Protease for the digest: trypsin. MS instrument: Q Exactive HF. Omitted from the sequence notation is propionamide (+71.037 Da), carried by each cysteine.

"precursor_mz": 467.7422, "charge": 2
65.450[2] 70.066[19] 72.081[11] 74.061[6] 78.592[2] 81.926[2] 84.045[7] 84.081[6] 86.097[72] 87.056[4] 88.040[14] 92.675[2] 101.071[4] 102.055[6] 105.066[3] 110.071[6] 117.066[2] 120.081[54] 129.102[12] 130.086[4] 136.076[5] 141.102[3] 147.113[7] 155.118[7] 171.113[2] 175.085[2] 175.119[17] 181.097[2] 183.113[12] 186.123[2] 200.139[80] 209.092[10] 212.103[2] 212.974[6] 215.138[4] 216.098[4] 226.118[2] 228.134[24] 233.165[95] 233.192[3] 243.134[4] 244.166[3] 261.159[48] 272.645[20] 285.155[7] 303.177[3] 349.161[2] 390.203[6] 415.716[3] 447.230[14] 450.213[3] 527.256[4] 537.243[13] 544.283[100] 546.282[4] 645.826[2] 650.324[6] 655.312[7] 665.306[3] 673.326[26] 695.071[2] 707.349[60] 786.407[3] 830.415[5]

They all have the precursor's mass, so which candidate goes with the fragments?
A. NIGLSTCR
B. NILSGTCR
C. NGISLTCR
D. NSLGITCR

Option A: NIGLSTCR.

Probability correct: 99%
Fragment matches:
- 74.061: imm. T
- 86.097: imm. L/I
- 87.056: a1
- 175.119: y1
- 200.139: a2
- 228.134: b2
- 285.155: b3
- 349.161: y2
- 450.213: y3
- 537.243: y4
- 650.324: y5
- 707.349: y6